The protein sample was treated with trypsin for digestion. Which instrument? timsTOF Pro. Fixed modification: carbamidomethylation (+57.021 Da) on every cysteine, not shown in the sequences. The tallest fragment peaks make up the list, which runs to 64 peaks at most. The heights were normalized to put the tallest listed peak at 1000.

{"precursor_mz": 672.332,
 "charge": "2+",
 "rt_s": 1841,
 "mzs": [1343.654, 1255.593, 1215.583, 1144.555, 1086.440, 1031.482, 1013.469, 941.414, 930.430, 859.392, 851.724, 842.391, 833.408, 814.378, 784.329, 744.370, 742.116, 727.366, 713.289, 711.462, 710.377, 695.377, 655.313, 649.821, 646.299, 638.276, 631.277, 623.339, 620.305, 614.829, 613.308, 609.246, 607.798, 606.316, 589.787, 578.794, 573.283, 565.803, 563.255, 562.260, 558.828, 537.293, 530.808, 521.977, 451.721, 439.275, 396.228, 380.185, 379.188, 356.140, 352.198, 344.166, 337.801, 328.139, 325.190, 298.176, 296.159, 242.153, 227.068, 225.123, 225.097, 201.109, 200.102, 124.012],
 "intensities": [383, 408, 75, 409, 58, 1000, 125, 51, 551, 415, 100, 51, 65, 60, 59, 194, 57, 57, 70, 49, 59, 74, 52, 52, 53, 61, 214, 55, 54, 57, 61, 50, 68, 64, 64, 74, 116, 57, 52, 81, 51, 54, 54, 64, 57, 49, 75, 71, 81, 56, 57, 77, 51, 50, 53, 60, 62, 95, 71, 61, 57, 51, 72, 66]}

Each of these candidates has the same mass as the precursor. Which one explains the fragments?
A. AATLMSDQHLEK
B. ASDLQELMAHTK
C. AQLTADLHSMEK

Selected: C, AQLTADLHSMEK. A count of matched b and y ions gives 0 for A, 0 for B and 7 for C.

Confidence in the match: 99%
Annotation: 631.28 [y5], 744.37 [y6], 859.39 [y7], 930.43 [y8], 1031.48 [y9], 1144.56 [y10], 200.10 [b2], 1013.47 [y9-H2O], 1255.59 [y11-NH3], 296.16 [b3-NH3], 396.23 [b4-H2O], 695.38 [b7-H2O], 833.41 [b8-NH3], 1343.65 [prec], 225.10 [internal HS]